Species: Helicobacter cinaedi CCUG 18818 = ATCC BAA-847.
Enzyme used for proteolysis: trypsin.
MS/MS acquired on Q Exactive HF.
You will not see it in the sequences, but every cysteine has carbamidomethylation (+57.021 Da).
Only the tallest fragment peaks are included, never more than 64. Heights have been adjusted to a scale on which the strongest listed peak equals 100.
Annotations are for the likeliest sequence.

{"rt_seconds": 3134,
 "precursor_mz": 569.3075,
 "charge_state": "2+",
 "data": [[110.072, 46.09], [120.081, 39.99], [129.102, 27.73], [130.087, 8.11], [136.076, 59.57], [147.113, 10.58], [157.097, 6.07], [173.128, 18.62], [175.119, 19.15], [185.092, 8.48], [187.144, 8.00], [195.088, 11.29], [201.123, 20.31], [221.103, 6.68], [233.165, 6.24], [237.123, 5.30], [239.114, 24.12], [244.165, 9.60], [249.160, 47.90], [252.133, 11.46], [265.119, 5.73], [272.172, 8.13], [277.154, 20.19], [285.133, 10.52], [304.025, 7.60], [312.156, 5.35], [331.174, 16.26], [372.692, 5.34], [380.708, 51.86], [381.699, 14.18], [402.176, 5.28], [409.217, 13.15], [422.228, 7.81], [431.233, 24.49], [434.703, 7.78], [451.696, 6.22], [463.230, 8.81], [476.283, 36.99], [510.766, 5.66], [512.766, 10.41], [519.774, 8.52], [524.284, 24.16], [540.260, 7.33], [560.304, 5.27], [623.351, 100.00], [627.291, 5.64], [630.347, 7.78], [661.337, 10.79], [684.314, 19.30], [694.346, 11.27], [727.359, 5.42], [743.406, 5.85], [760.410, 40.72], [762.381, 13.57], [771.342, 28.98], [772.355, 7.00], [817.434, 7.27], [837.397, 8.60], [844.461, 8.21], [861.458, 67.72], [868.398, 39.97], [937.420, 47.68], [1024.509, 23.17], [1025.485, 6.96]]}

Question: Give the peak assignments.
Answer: y4 (476.283); y5 (623.351); y6 (760.410); y6++ (380.708); y7 (861.458); y7++ (431.233); y8++ (512.766); b2 (277.154); b8++ (510.766); y7-H2O++ (422.228); a2 (249.160); parent-H2O++ (560.304); int TH-H2O (221.103); int YT-CO (237.123); int TH (239.114); int YT (265.119); int HF (285.133); int YTH (402.176); immonium H (110.072); immonium F (120.081); immonium Y (136.076)

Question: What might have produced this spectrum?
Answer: IYTHFTTRV [secure, 99%]

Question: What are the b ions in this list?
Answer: b2 and b8.

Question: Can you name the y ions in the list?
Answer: y4, y5, y6, y7 and y8.

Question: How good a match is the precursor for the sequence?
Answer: We calculate m/z 569.3062, so the error is +2.3 ppm.

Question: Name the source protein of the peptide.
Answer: DUF3240 domain-containing protein (HCBAA847_1758, A0AAI8MNR1), residues 87 to 95.